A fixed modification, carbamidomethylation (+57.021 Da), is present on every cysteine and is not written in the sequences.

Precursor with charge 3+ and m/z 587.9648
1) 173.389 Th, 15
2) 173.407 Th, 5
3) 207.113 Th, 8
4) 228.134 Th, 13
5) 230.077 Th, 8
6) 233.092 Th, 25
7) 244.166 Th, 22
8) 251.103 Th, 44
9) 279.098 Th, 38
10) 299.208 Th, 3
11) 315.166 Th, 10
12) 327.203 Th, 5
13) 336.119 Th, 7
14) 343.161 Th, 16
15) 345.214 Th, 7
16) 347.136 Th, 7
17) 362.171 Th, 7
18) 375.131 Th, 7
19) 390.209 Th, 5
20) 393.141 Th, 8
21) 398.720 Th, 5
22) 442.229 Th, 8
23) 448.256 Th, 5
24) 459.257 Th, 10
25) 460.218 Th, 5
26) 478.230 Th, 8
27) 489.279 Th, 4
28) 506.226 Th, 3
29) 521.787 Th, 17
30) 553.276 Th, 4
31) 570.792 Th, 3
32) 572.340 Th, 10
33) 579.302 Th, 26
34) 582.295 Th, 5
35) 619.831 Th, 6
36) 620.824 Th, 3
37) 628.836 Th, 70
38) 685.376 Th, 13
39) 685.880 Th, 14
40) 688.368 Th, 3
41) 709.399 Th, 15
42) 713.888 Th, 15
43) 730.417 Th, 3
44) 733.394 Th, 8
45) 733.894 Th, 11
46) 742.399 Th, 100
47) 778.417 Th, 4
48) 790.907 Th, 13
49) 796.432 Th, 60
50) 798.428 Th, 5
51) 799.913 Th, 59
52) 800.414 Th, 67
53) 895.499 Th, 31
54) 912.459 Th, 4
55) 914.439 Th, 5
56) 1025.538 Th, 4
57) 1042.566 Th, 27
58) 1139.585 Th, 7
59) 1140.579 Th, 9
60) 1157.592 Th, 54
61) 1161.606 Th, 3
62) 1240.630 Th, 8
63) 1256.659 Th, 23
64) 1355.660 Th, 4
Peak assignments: 244.166 = y2+ +PK; 345.214 = y3+ +T; 459.257 = y4+ +N; 572.340 = y5+ +L; 709.399 = y6+ +H; 796.432 = y7+ +S; 398.720 = y7++; 895.499 = y8+ +V; 448.256 = y8++; 1042.566 = y9+ +F; 521.787 = y9++; 1157.592 = y10+ +D; 579.302 = y10++; 1256.659 = y11+ +V; 628.836 = y11++; 685.376 = y12++ +I; 713.888 = y13++ +G; 742.399 = y14++ +G; 799.913 = y15++ +D; 279.098 = b2+ +YD; 336.119 = b3+ +G; 393.141 = b4+ +G; 506.226 = b5+ +I; 327.203 = y3-H2O+; 442.229 = y4-NH3+; 778.417 = y7-H2O+; 390.209 = y7-NH3++; 1025.538 = y9-NH3+; 1139.585 = y10-H2O+; 1140.579 = y10-NH3+; 570.792 = y10-NH3++; 619.831 = y11-H2O++; 733.394 = y14-H2O++; 790.907 = y15-H2O++; 375.131 = b4-H2O+; 251.103 = a2+; 478.230 = a5+; 582.295 = p-NH3+++; 228.134 = internal-LN; 230.077 = internal-DGG; 343.161 = internal-DGGI; 362.171 = internal-VDF; 685.880 = y12++ isotope; 733.894 = y14-H2O++ isotope; 800.414 = y15++ isotope
Best candidate: YDGGIVDFVSHLNTPK (firm, 99%)
Mods: none | Calculated mass: 1760.8733 Da | Share of listed intensity explained: 88% | Backbone bonds with an ion: 14 of 15 | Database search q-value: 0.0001 | Protein's organism: Ferrimicrobium acidiphilum

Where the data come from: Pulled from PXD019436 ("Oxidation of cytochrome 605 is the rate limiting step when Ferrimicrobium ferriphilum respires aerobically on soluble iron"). The sample was prepared from Ferrimicrobium acidiphilum DSM 19497. The sample: run type: fraction series; strain: DSM 19497; material: cells; fraction: basic reverse phase fraction 02. Proteins were proteolysed with trypsin. Data were collected with HCD fragmentation on Orbitrap Fusion.